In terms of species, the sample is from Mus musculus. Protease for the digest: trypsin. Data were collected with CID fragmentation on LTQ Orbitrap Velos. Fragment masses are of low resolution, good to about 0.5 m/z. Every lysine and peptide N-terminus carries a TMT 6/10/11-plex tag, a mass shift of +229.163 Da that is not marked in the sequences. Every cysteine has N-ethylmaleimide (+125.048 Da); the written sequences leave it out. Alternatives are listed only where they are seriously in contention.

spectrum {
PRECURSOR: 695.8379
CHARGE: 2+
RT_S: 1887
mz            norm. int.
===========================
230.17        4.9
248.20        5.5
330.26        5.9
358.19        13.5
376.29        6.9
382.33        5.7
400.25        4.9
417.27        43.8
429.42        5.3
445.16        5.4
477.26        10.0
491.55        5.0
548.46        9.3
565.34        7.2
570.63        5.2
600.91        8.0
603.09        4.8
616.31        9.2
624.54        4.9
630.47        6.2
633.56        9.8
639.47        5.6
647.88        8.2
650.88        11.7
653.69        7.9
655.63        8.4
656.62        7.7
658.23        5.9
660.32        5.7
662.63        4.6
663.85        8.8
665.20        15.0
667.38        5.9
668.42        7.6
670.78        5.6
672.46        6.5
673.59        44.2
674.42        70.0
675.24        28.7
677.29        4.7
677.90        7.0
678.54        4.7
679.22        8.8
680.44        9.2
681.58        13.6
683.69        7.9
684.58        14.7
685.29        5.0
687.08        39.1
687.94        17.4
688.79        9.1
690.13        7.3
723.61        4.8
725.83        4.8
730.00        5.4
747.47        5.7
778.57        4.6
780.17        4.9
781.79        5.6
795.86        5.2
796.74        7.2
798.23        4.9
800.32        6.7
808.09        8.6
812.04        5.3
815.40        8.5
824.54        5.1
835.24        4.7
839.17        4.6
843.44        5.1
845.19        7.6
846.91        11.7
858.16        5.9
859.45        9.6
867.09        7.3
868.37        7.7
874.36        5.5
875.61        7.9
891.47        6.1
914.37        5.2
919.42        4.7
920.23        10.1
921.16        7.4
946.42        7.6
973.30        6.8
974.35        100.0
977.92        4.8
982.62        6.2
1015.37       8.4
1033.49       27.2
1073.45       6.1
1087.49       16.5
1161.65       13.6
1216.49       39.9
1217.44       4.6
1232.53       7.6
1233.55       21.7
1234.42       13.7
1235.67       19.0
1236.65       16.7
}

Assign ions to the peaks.
b(5) (974.35) | y(3) or a(2) (417.27) | b(7) (1216.49) | parent-H2O²⁺ (687.08) | y(7) (1033.49) | b(6) (1087.49) | b(1) (358.19) | b(4) (859.45) | y(7)-H2O (1015.37) | a(1) (330.26) | y(3)-NH3 (400.25) | b(7) M+1 (1217.44)

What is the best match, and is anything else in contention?
QSCWDLER (0.99)